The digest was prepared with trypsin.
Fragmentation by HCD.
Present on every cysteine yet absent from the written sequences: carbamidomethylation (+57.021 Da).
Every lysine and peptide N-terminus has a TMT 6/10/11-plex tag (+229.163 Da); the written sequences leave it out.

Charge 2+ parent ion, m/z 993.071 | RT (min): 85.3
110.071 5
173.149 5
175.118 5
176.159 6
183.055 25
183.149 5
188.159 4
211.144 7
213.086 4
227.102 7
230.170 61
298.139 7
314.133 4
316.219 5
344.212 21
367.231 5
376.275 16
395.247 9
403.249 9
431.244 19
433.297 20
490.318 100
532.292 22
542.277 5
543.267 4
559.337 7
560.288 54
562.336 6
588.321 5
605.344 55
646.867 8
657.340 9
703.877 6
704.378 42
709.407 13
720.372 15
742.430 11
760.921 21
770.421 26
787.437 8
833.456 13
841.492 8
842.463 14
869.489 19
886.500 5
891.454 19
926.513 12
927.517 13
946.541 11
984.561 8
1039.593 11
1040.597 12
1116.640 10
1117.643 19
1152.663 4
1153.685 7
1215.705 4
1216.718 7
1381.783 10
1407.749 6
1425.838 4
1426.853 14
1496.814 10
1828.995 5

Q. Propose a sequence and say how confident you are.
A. NSEPLVGIILDN[Deamidated]GGK 0.99

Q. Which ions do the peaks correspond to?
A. y3 = 490.318, whole tag = 230.170, y4 = 605.344, b3 = 560.288, b5 = 770.421, a3 = 532.292, b1 = 344.212, y2 = 433.297, b2 = 431.244, b6 = 869.489, y1 = 376.275, y5 = 720.372, b7 isotope = 927.517, y6 = 833.456, b8 isotope = 1040.597, b7 = 926.513, a5 = 742.430, y7 = 946.541, b8 = 1039.593, y9 = 1116.640, a2 = 403.249, b4 = 657.340, prec-NH3 2+ = 984.561, a6 = 841.492, internal-PL = 211.144, internal-EP = 227.102, internal-PL-CO = 183.149, a1 = 316.219, b3-H2O = 542.277, internal-PLVG = 367.231, y4-NH3 = 588.321, y10 = 1215.705, y12 = 1425.838, internal-SEP = 314.133

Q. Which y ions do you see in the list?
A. y1, y2, y3, y4, y5, y6, y7, y9, y10 and y12.

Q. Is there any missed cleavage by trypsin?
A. No, none.